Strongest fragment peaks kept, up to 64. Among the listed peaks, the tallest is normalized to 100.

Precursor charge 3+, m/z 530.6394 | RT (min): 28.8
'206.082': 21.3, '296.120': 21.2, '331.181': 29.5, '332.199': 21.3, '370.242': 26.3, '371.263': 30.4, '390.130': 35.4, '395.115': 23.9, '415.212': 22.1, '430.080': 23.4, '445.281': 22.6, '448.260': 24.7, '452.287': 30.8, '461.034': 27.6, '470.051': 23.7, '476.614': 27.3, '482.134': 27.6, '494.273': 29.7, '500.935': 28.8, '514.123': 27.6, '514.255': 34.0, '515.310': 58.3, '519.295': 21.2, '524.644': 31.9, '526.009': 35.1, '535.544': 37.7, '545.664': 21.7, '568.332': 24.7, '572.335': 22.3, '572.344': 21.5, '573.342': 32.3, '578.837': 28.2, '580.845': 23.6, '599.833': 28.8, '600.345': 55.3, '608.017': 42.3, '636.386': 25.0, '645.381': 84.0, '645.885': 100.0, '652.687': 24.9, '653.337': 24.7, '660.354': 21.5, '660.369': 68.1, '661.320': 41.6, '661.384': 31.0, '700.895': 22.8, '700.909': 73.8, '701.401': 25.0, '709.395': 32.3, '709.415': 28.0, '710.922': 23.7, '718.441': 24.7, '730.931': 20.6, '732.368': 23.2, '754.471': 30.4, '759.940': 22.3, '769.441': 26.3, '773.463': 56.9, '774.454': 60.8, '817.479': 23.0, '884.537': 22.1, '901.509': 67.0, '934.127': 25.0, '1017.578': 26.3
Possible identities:
#1 ATQFIKQLSQLGQK, 0.99
Modifications: none | Monoisotopic mass: 1588.8937 Da | Precursor error: +1.7 ppm | Share of listed intensity explained: 33% | Bond coverage: 10 of 13 | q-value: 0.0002 | Protein: Sec1 family domain-containing protein 1 (Scfd1, Q8BRF7) | Protein positions: 626-639 | Organism: Mus musculus | Order taken from the database: F4-I5, G12-K14
Fragment annotation:
'206.082': 21.3 (?), '296.120': 21.2 (?), '331.181': 29.5 (?), '332.199': 21.3 (y3), '370.242': 26.3 (?), '371.263': 30.4 (?), '390.130': 35.4 (?), '395.115': 23.9 (?), '415.212': 22.1 (?), '430.080': 23.4 (?), '445.281': 22.6 (y4), '448.260': 24.7 (?), '452.287': 30.8 (?), '461.034': 27.6 (?), '470.051': 23.7 (?), '476.614': 27.3 (?), '482.134': 27.6 (?), '494.273': 29.7 (?), '500.935': 28.8 (?), '514.123': 27.6 (?), '514.255': 34.0 (?), '515.310': 58.3 (y9^2+), '519.295': 21.2 (?), '524.644': 31.9 (prec-18^3+), '526.009': 35.1 (?), '535.544': 37.7 (?), '545.664': 21.7 (?), '568.332': 24.7 (?), '572.335': 22.3 (?), '572.344': 21.5 (?), '573.342': 32.3 (y5), '578.837': 28.2 (?), '580.845': 23.6 (?), '599.833': 28.8 (?), '600.345': 55.3 (?), '608.017': 42.3 (?), '636.386': 25.0 (y11-18^2+), '645.381': 84.0 (y11^2+), '645.885': 100.0 (y11^2+ M+1), '652.687': 24.9 (?), '653.337': 24.7 (?), '660.354': 21.5 (?), '660.369': 68.1 (y6), '661.320': 41.6 (?), '661.384': 31.0 (?), '700.895': 22.8 (y12-17^2+), '700.909': 73.8 (?), '701.401': 25.0 (y12-17^2+ M+1), '709.395': 32.3 (?), '709.415': 28.0 (y12^2+), '710.922': 23.7 (?), '718.441': 24.7 (?), '730.931': 20.6 (?), '732.368': 23.2 (?), '754.471': 30.4 (?), '759.940': 22.3 (y13^2+), '769.441': 26.3 (?), '773.463': 56.9 (y7), '774.454': 60.8 (?), '817.479': 23.0 (?), '884.537': 22.1 (?), '901.509': 67.0 (y8), '934.127': 25.0 (?), '1017.578': 26.3 (b9)

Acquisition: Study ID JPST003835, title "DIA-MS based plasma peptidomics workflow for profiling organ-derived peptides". Origin (species): Mus musculus. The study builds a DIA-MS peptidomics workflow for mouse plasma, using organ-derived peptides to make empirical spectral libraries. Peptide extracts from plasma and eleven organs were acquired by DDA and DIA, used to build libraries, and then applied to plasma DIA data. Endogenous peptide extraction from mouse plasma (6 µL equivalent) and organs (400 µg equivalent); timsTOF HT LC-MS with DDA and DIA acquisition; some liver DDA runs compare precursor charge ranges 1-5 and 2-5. Sample conditions: material: liver; extract: endogenous peptide extract. Undigested sample; no protease applied. Spectra were acquired on timsTOF HT.